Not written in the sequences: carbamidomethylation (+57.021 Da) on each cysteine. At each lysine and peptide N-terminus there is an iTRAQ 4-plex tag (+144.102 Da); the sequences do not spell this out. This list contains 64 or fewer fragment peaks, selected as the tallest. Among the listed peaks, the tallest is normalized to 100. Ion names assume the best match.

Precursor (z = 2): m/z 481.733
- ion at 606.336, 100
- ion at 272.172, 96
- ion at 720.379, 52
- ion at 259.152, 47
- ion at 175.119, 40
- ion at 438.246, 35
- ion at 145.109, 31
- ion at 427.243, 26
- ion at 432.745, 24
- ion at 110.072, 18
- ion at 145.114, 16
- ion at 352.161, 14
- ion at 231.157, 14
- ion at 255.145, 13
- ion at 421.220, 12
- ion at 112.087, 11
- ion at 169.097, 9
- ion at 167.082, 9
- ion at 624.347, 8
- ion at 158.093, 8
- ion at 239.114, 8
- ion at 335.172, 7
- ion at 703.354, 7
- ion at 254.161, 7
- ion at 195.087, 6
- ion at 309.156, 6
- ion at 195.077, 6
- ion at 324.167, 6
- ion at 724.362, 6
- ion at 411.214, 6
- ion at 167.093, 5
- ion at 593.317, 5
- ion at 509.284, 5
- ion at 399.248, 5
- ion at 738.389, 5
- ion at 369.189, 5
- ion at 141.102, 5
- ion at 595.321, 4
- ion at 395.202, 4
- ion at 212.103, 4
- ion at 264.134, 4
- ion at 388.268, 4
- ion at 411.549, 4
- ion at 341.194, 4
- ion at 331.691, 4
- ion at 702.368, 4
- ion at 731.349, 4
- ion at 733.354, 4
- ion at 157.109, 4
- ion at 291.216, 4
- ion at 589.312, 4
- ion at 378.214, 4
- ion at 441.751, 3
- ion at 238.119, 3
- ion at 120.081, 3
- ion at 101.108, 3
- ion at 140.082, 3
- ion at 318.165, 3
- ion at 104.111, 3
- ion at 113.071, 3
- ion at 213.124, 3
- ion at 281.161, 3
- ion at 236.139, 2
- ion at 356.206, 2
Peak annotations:
175.119: y1 +R
272.172: y2 +P
259.152: b1 +N
356.206: b2 +P
427.243: b3 +A
157.109: y1-H2O
158.093: y1-NH3
254.161: y2-H2O
255.145: y2-NH3
341.194: y3-H3PO4
438.246: y4-H3PO4
509.284: y5-H3PO4
606.336: y6-H3PO4
593.317: b5-H3PO4
231.157: a1
399.248: a3
432.745: precursor-H3PO4++
141.102: int(PA-CO)
169.097: int(PA)
112.087: imm(R-NH3)
145.109: intact tag
Proposed sequence: NPAPS(ph)PR
Reliability: 99%
Modified residues: phosphorylation on S5
Chemical formula: C35[13C]3H64N12[15N]O14P
Theoretical neutral mass: 961.4504 Da
Intensity explained: 63%
Bond coverage: 5 of 6
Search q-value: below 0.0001
Source protein: Pleckstrin homology domain-containing family G member 2 (Plekhg2, Q6KAU7)
Neutral mass: 961.451 Da

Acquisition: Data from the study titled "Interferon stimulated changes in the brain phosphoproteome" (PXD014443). Sample origin: Mus musculus. Experimental condition: material: primary astrocytes; extract: singly phosphorylated peptides; fraction: 2. The protease used was trypsin. Spectrometer: Q Exactive.